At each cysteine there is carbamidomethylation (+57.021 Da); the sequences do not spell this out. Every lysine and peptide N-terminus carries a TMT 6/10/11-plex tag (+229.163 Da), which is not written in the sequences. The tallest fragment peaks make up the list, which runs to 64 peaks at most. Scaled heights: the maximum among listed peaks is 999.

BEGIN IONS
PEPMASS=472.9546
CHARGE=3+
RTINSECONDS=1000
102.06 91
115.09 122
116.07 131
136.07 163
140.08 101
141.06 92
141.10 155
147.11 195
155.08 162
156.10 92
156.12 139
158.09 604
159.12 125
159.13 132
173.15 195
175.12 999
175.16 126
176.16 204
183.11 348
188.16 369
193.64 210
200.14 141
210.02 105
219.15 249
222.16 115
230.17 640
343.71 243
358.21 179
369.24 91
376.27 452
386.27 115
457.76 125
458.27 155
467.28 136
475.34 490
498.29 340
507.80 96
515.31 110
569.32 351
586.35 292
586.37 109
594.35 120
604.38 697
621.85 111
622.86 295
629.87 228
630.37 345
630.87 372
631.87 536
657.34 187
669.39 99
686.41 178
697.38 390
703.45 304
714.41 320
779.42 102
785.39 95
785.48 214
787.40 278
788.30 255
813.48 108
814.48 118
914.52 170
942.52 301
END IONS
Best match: REAQVEVK
Assignment confidence: 99%
Calculated mass: 1415.8502 Da; Matched intensity: 40%; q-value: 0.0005; Protein match: Vacuolar ATP synthase subunit E (HaLaN_21015, A0A699ZKX1); Observed mass: 1415.842 Da; Order taken from the database: none
Peak identities: 193.64 (b1++), 230.17 (cleaved tag), 376.27 (y1), 386.27 (b1), 467.28 (p-NH3+++), 475.34 (y2), 498.29 (b2-NH3), 515.31 (b2), 569.32 (b3-NH3), 586.35 (b3), 586.37 (y3-H2O), 604.38 (y3), 686.41 (a4), 697.38 (b4-NH3), 703.45 (y4), 714.41 (b4), 785.48 (a5), 813.48 (b5), 814.48 (y5-NH3), 914.52 (a6), 942.52 (b6)

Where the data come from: The study profiles the proteins of extracellular vesicles isolated from the culture medium of the microalga Haematococcus pluvialis at three growth stages (green vegetative motile, green nonmotile, red nonmotile cyst), grown under high light and sodium acetate stress. Two biological replicates per stage were TMT-labelled, pooled, and fractionated by HPLC before LC-MS/MS. Recorded for this sample: organism: Haematococcus pluvialis; material: extracellular vesicles from culture medium; treatment: high light (350 µmol/m2/s) and sodium acetate (45 mM) stress; extract: exosome protein extraction kit, tryptic peptides; method: TMT labelling, HPLC fractionation, LC-MS/MS. Proteins were proteolysed with trypsin.